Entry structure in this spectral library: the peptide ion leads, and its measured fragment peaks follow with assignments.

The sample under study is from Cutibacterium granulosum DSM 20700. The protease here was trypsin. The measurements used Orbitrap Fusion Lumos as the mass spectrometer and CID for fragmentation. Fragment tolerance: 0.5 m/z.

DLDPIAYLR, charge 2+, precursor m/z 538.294
1) 169.14	4.0%
2) 174.99	4.5%
3) 201.14	37.1% "a2"
4) 217.18	2.6%
5) 229.14	24.0% "b2"
6) 230.22	3.9%
7) 263.16	6.0%
8) 288.25	10.4% "y2"
9) 344.13	56.7% "b3"
10) 345.13	4.3%
11) 355.03	3.3%
12) 366.89	14.6% "y6++"
13) 387.72	3.1%
14) 392.27	4.1%
15) 415.76	3.5%
16) 424.19	3.6%
17) 425.31	2.5%
18) 440.59	5.0%
19) 441.40	3.8%
20) 451.27	13.8% "y3"
21) 454.27	2.9%
22) 477.21	3.2%
23) 479.85	3.8%
24) 493.87	5.1%
25) 505.22	6.4%
26) 513.29	5.7%
27) 520.31	4.0%
28) 522.27	5.6% "y4"
29) 523.20	3.7%
30) 528.95	3.0%
31) 529.89	2.6%
32) 531.93	3.2%
33) 532.98	4.9%
34) 554.30	3.2% "b5"
35) 568.04	3.3%
36) 570.40	11.6%
37) 571.48	4.6%
38) 576.48	5.4%
39) 579.81	2.9%
40) 593.24	2.8%
41) 613.35	3.9%
42) 620.76	3.8%
43) 625.32	12.6% "b6"
44) 626.44	15.8%
45) 627.70	4.3%
46) 631.31	2.7%
47) 635.32	2.7% "y5"
48) 636.65	3.8%
49) 649.29	2.8%
50) 662.16	3.8%
51) 683.62	4.1%
52) 721.62	13.4%
53) 732.48	100.0% "y6"
54) 733.49	30.1% "y6 iso1"
55) 750.54	2.6%
56) 788.42	13.8% "b7"
57) 789.38	4.0% "b7 iso1"
58) 830.71	3.5%
59) 831.57	3.1%
60) 839.47	3.6%
61) 847.47	71.0% "y7"
62) 848.55	23.5% "y7 iso1"
63) 875.50	4.2%
64) 901.52	7.6% "b8"
Certainty: secure